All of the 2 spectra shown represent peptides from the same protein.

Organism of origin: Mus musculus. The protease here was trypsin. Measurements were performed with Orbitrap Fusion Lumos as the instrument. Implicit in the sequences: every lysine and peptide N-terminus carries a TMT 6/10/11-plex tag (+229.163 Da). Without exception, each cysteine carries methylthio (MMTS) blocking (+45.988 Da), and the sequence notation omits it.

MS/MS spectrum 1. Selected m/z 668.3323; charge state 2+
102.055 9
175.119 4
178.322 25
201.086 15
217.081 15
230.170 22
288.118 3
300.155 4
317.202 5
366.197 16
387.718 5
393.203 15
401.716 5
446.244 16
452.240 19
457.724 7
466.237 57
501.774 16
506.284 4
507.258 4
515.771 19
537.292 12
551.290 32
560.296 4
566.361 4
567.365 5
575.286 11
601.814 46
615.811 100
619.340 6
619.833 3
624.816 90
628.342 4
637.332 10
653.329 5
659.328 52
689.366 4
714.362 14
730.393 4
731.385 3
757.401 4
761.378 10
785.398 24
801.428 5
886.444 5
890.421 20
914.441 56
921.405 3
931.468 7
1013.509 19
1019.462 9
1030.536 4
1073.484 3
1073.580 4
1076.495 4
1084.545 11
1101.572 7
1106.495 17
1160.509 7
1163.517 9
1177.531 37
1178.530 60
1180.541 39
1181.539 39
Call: SEERAEVAES
ID confidence: 0.99
Explained peaks: 761.378 y7, 890.421 y8, 1019.462 y9, 317.202 b1, 446.244 b2, 575.286 b3, 731.385 b4, 401.716 b5^2, 931.468 b6, 466.237 b6^2, 1030.536 b7, 515.771 b7^2, 1101.572 b8, 551.290 b8^2, 615.811 b9^2, 217.081 y2-H2O, 288.118 y3-H2O, 714.362 b4-NH3, 785.398 b5-NH3, 393.203 b5-NH3^2, 914.441 b6-NH3, 457.724 b6-NH3^2, 1013.509 b7-NH3, 507.258 b7-NH3^2, 1084.545 b8-NH3, 1073.580 a8, 659.328 parent-H2O^2, 201.086 int(AE), 300.155 int(AEV), 102.055 immonium E, 230.170 tag ion

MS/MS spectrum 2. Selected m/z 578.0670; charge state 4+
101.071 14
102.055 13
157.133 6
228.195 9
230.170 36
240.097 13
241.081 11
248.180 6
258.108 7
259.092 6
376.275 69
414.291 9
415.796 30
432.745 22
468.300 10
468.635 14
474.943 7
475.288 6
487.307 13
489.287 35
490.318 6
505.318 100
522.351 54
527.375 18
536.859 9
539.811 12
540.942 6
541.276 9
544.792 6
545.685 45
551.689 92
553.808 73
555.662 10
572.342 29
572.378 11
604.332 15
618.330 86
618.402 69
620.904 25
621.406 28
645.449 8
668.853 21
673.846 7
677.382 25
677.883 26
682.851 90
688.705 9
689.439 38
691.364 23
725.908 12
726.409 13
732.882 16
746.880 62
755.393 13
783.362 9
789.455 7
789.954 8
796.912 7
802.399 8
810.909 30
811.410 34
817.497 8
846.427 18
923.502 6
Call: CKQLEEEQQALQ[Deamidated]K
ID confidence: 0.99
Explained peaks: 376.275 y1, 505.318 y2, 618.402 y3, 689.439 y4, 817.497 y5, 432.745 b3^2, 489.287 b4^2, 553.808 b5^2, 618.330 b6^2, 682.851 b7^2, 746.880 b8^2, 810.909 b9^2, 846.427 b10^2, 487.307 y2-H2O, 673.846 b7-H2O^2, 802.399 b9-NH3^2, 240.097 int(EQ-H2O), 241.081 int(EE-H2O), 258.108 int(EQ), 259.092 int(EE), 101.071 immonium Q, 102.055 immonium E, 230.170 tag ion, 811.410 b9^2 isotope

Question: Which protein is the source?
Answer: Tropomyosin beta chain (Tpm2, P58774).

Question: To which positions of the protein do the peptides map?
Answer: CKQLEEEQQALQK (36-48), SEERAEVAES (179-188).

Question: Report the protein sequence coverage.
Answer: Coverage by residue: 23 of 284 (8%).